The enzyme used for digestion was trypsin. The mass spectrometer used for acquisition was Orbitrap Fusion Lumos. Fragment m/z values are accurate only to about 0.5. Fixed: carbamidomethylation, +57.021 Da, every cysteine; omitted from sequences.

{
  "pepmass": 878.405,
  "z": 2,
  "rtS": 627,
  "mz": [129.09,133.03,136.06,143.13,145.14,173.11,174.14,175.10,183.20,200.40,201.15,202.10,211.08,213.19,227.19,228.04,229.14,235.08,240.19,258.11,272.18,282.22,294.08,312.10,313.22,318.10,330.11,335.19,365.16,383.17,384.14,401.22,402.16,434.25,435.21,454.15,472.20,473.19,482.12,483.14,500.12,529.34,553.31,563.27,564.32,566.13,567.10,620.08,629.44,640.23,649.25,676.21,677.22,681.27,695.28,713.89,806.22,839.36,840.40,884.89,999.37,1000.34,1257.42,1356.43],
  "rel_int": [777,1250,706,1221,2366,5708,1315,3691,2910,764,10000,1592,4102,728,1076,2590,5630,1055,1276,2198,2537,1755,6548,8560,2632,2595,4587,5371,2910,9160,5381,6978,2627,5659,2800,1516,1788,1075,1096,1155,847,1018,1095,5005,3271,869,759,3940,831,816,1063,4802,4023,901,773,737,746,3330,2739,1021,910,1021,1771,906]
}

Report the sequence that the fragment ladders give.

For the precursor at m/z 878.405 in charge state 2+, the neutral mass is 1754.795 Da.

The y ions, taken from the C-terminus, build up from water plus a proton (19.018):
y1 175.10: +156.08 = R
y2 335.19: +160.09 = C(+57.02)
y3 434.25: +99.06 = V
y4 563.27: +129.02 = E
y5 676.21: +112.94 = L/I
y6 839.36: +163.15 = Y
y7 999.37: +160.01 = C(+57.02)
Intact peptide (MH+) less the final y ion: 756.43 = residues left unassigned

For the b series, read from the N-terminus and start from a proton (1.007):
b2 229.14: +228.13 = perhaps D + L/I, or E + V, or M + P, or N + N (order unknown)
b3 330.11: +100.97 = T
b4 401.22: +71.11 = A

Across the two ladders, b 401.22 to the complement of y 999.37: 356.22 = residues left unassigned

These steps get as far as [gap 228.13]TA[gap 356.22]CYLEVCR, leaving the gaps open. Leu and Ile weigh the same, so both are written L.

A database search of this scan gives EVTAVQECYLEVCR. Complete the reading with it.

EV accounts for the 228.13 gap (calc. 228.111).
VQE accounts for the 356.22 gap (calc. 356.170).
The whole peptide comes to 1754.797 Da, against 1754.795 measured.

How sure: 99%
Peak assignments: 175.10 y1 | 335.19 y2 | 434.25 y3 | 563.27 y4 | 676.21 y5 | 839.36 y6 | 999.37 y7 | 713.89 y11(2+) | 229.14 b2 | 330.11 b3 | 401.22 b4 | 318.10 y2-NH3 | 211.08 b2-H2O | 312.10 b3-H2O | 383.17 b4-H2O | 482.12 b5-H2O | 201.15 a2 | 472.20 a5 | 500.12 y7(2+) or b5 | 136.06 immonium Y | 402.16 b4 13C